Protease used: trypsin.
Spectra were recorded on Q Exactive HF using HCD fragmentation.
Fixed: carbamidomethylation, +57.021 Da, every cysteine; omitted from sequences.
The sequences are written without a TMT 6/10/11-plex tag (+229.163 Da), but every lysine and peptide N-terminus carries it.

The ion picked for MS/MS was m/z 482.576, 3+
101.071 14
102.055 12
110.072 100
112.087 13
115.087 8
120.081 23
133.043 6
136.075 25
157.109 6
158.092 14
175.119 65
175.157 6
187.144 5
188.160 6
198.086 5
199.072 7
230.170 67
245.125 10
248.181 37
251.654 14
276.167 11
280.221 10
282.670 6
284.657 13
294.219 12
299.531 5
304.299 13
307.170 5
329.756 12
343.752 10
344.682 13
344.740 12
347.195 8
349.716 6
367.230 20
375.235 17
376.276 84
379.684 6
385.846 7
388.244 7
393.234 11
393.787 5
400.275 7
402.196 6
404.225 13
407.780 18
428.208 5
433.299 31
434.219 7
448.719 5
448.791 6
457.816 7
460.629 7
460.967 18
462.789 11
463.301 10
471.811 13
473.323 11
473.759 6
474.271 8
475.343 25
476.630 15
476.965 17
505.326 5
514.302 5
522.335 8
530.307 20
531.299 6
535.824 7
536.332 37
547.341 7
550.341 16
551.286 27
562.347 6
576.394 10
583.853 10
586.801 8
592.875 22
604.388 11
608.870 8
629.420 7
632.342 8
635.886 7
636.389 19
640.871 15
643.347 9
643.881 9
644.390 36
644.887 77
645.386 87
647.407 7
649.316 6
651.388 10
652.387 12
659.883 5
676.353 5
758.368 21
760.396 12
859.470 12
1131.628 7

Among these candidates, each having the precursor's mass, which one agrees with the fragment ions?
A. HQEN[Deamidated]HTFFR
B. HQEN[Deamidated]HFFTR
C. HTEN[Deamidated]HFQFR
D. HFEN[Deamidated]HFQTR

D, namely HFEN[Deamidated]HFQTR. In terms of matched b and y ions, the counts are 2 for A, 3 for B, 2 for C and 11 for D.

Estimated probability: 99%
Fragment assignments:
175.119  y1
276.167  y2
404.225  y3
551.286  y4
344.682  y5++
402.196  y6++
367.230  b1
514.302  b2
643.347  b3
758.368  b4
379.684  b4++
157.109  y1-H2O
158.092  y1-NH3
101.071  Imm-Q
102.055  Imm-E
110.072  Imm-H
112.087  Imm-R-NH3
120.081  Imm-F
230.170  intact tag